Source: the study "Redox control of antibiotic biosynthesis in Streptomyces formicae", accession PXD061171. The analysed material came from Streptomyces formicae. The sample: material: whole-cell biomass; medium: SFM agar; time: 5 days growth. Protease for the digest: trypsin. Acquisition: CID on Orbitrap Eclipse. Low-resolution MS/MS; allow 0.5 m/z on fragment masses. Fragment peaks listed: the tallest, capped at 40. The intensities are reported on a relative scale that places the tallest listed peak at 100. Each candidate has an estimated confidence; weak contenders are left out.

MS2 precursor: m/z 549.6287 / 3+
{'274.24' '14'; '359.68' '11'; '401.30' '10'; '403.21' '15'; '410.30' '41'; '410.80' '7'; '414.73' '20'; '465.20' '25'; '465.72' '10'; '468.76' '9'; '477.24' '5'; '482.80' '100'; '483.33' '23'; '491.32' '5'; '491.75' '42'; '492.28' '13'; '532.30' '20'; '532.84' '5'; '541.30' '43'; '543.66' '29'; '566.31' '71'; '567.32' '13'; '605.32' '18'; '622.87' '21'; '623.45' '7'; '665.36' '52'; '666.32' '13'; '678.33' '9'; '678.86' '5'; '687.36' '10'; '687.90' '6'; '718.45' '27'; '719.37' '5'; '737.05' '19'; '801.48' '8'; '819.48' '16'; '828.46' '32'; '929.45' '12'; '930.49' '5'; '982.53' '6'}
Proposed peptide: (tmtpro)-GDAGLTYVYEVR, near certain, 99%
PTMs: a TMTpro tag on the N-terminus
Molecular formula: C68[13C]7H116N16[15N]2O23
Error: +0.4 ppm
Protein match: Ring canal kelch-like protein (KY5_0169, A0A291Q108)
Location: 211-222
Protein's organism: Streptomyces formicae
Precursor neutral mass: 1645.864 Da
Residues the ladder does not order: G1-D2, A3-G4
Marked peaks:
{'274.24' '14' y2; '359.68' '11' b5(2+); '401.30' '10' b6-H2O(2+); '403.21' '15' y3; '410.30' '41' b6(2+); '410.80' '7' ?; '414.73' '20' y6(2+); '465.20' '25' y7(2+); '465.72' '10' ?; '468.76' '9' ?; '477.24' '5' b2; '482.80' '100' b7-H2O(2+); '483.33' '23' ?; '491.32' '5' ?; '491.75' '42' b7(2+); '492.28' '13' ?; '532.30' '20' b8-H2O(2+); '532.84' '5' ?; '541.30' '43' b8(2+); '543.66' '29' p-H2O(3+); '566.31' '71' y4; '567.32' '13' y4 M+1; '605.32' '18' b4; '622.87' '21' b9(2+); '623.45' '7' ?; '665.36' '52' y5; '666.32' '13' y5 M+1; '678.33' '9' b10-H2O(2+); '678.86' '5' ?; '687.36' '10' b10(2+); '687.90' '6' ?; '718.45' '27' b5; '719.37' '5' b5 M+1; '737.05' '19' b11(2+); '801.48' '8' b6-H2O; '819.48' '16' b6; '828.46' '32' y6; '929.45' '12' y7; '930.49' '5' y7 M+1; '982.53' '6' b7}